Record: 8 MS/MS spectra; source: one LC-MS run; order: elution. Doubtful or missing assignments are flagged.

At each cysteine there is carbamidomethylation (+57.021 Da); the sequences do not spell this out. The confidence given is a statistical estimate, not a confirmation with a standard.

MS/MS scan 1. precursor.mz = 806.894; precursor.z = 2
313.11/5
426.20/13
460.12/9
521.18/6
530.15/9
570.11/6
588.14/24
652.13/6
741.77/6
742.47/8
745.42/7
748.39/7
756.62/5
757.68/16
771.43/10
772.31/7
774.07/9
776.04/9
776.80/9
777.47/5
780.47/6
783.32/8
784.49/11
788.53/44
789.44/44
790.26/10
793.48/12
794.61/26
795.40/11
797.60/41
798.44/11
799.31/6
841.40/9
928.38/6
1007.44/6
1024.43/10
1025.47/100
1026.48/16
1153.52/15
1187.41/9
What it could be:
1. NSEEQPSGGTTVLQR[+10.0083] - 99%
PTMs: a heavy SILAC label on R15 | Formula: C58[13C]6H107N17[15N]4O27 | Monoisotopic mass: 1611.7728 Da | Organism: Homo sapiens | Residues the ladder does not order: N1-E4, G9-V12, L13-R15
Peak assignments:
| m/z | ion |
|---|---|
| 426.20 | y_3 |
| 784.49 | y_7 |
| 841.40 | y_8 |
| 928.38 | y_9 |
| 1025.47 | y_10 |
| 1153.52 | y_11 |
| 460.12 | b_4 |
| 588.14 | b_5 |
| 1187.41 | b_12 |
| 1007.44 | y_10-H2O |
| 570.11 | b_5-H2O |
| 797.60 | parent-H2O++ |
| 1026.48 | y_10 isotope |

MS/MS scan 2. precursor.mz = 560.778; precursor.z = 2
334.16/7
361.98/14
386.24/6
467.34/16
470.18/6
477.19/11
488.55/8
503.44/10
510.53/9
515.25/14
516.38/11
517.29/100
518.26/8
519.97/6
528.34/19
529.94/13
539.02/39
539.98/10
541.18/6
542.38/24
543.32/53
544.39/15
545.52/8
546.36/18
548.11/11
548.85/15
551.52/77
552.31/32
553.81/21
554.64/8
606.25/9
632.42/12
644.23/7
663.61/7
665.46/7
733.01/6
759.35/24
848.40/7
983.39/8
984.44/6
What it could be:
1. [+43.0058]-TQELETTQK - 40%
Peak assignments:
| m/z | ion |
|---|---|
| 477.19 | y_4 |
| 606.25 | y_5 |
| 848.40 | y_7 |
| 515.25 | b_4 |
| 644.23 | b_5 |
| 551.52 | parent-H2O++ |

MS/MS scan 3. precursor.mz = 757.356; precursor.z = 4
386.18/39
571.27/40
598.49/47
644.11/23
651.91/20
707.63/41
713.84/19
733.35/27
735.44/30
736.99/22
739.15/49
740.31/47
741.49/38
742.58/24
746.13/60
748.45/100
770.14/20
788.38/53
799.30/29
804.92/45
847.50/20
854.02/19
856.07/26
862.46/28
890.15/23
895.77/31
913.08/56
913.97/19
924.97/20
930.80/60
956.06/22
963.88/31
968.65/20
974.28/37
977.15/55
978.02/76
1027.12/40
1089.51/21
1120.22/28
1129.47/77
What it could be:
1. HVEMYQWVETEESR[+10.0083]EYTEDGQVK[+8.0142]K[+8.0142] - 90%
PTMs: a heavy SILAC label on R14, a heavy SILAC label on K23 and a heavy SILAC label on K24 | Formula: C112[13C]18H194N26[15N]8O46S | Monoisotopic mass: 3025.3974 Da | Organism: Homo sapiens | Residues the ladder does not order: H1-V2, E3-Q6, V8-E9, S13-T17, E18-K24
Peak assignments:
| m/z | ion |
|---|---|
| 733.35 | y_12++ |
| 862.46 | y_14++ |
| 913.08 | y_15++ |
| 1027.12 | y_17++ |
| 1120.22 | y_18++ |
| 930.80 | y_22+++ |
| 788.38 | b_6 |
| 974.28 | b_7 |
| 736.99 | b_17+++ |
| 968.65 | y_16-H2O++ |

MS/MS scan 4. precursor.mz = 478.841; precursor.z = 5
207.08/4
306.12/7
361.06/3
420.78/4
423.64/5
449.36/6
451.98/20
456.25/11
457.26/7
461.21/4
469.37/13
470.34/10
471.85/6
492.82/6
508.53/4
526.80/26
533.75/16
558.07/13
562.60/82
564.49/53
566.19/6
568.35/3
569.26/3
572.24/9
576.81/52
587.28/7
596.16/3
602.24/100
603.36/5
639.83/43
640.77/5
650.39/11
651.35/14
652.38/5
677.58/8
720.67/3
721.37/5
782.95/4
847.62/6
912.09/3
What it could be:
1. SGDTLLLLHHGDFSAEEVFHR[+10.0083] - 99%
PTMs: a heavy SILAC label on R21 | Formula: C100[13C]6H158N26[15N]4O33 | Monoisotopic mass: 2389.1690 Da | Organism: Homo sapiens | Residues the ladder does not order: S1-T4, H9-S14, F19-R21
Peak assignments:
| m/z | ion |
|---|---|
| 469.37 | y_3 |
| 568.35 | y_4 |
| 449.36 | y_7++ |
| 526.80 | y_13+++ |
| 564.49 | y_14+++ |
| 602.24 | y_15+++ |
| 639.83 | y_16+++ |
| 361.06 | b_4 |
| 587.28 | b_6 |
| 782.95 | b_15++ |
| 847.62 | b_16++ |
| 912.09 | b_17++ |
| 456.25 | b_5-H2O |

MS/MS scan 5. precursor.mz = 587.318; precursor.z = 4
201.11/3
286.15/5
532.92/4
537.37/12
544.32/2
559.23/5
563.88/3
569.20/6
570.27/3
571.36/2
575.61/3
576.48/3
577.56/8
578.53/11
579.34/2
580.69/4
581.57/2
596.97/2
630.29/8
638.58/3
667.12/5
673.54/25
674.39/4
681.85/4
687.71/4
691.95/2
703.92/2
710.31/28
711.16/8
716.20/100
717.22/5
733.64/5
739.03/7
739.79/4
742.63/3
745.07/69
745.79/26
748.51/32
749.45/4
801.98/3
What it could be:
1. LSQECPIK[+8.0142]EVVLYVK[+8.0142]EEMK[+8.0142] - 75%
Peak assignments:
| m/z | ion |
|---|---|
| 286.15 | y_2 |
| 544.32 | y_4 |
| 691.95 | y_11++ |
| 630.29 | y_15+++ |
| 673.54 | y_16+++ |
| 716.20 | y_17+++ |
| 745.07 | y_18+++ |
| 201.11 | b_2 |
| 710.31 | y_17-H2O+++ |

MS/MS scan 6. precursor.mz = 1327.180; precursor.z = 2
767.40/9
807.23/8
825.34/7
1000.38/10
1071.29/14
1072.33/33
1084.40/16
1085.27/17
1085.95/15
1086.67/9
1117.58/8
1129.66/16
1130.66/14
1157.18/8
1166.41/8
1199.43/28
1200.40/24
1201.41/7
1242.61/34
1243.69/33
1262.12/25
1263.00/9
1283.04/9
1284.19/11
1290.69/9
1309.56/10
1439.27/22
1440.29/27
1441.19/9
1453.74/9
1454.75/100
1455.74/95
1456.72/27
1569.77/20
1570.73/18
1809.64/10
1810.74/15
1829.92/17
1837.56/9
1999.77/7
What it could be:
1. VSFSYAGLSGDDPDLGPAHVVTVIAR[+10.0083] - 90%
PTMs: a heavy SILAC label on R26 | Formula: C112[13C]6H183N27[15N]4O38 | Monoisotopic mass: 2652.3423 Da | Organism: Homo sapiens | Residues the ladder does not order: V1-L8, S9-D11, P13-D14, G16-H19, V20-R26
Peak assignments:
| m/z | ion |
|---|---|
| 767.40 | y_7 |
| 1129.66 | y_11 |
| 1242.61 | y_12 |
| 1454.75 | y_14 |
| 1569.77 | y_15 |
| 825.34 | b_8 |
| 1084.40 | b_11 |
| 1199.43 | b_12 |
| 807.23 | b_8-H2O |
| 1130.66 | y_11 isotope |
| 1200.40 | b_12 isotope |
| 1243.69 | y_12 isotope |
| 1455.74 | y_14 isotope |
| 1570.73 | y_15 isotope |

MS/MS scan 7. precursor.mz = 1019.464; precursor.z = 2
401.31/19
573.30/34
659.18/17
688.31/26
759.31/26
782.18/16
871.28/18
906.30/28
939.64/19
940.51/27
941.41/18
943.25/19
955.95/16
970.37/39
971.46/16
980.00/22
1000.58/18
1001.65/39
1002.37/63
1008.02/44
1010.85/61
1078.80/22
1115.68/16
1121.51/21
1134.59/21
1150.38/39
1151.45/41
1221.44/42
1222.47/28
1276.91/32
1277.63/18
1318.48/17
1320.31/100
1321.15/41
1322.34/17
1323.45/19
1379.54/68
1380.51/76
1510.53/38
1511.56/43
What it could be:
1. GQNDLMGTAEDFADQFLR[+10.0083] - 99%
PTMs: a heavy SILAC label on R18 | Formula: C80[13C]6H130N20[15N]4O31S | Monoisotopic mass: 2036.9137 Da | Organism: Homo sapiens | Residues the ladder does not order: G1-L5, G7-T8, E10-D11, Q15-R18
Peak assignments:
| m/z | ion |
|---|---|
| 573.30 | y_4 |
| 688.31 | y_5 |
| 759.31 | y_6 |
| 906.30 | y_7 |
| 1150.38 | y_9 |
| 1221.44 | y_10 |
| 1379.54 | y_12 |
| 1510.53 | y_13 |
| 659.18 | b_6 |
| 871.28 | b_9-NH3 |
| 1222.47 | y_10 isotope |
| 1511.56 | y_13 isotope |

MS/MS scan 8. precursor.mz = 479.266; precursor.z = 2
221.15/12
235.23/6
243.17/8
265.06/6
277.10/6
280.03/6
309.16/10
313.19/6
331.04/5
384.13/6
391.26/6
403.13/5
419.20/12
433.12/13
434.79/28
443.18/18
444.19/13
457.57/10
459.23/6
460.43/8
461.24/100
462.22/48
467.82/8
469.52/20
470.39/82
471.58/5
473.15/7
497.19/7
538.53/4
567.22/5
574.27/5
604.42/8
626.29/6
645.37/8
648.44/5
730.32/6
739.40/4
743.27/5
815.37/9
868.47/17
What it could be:
1. [+43.0058]-VGLALELEA - 85%
PTMs: carbamylation on the N-terminus | Formula: C42H72N10O15 | Monoisotopic mass: 956.5179 Da | Organism: Homo sapiens | Residues the ladder does not order: G2-L3
Peak assignments:
| m/z | ion |
|---|---|
| 461.24 | y_4 |
| 574.27 | y_5 |
| 645.37 | y_6 |
| 815.37 | y_8 |
| 313.19 | b_3 |
| 384.13 | b_4 |
| 497.19 | b_5 |
| 626.29 | b_6 |
| 739.40 | b_7 |
| 868.47 | b_8 |
| 443.18 | y_4-H2O |
| 470.39 | parent-H2O++ |

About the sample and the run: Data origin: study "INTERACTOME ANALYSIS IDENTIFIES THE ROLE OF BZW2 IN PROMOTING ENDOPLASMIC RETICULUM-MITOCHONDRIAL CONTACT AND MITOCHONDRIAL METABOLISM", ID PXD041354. Sampled organism(s): Homo sapiens. Sample details: strain: HEK293; material: cells; genotype: stable BZW2 expression; extract: anti-FLAG immunoprecipitation. The digest was prepared with trypsin. MS2 spectra: CID, acquired on Orbitrap Fusion. The fragment scans are low resolution (about ±0.5 m/z).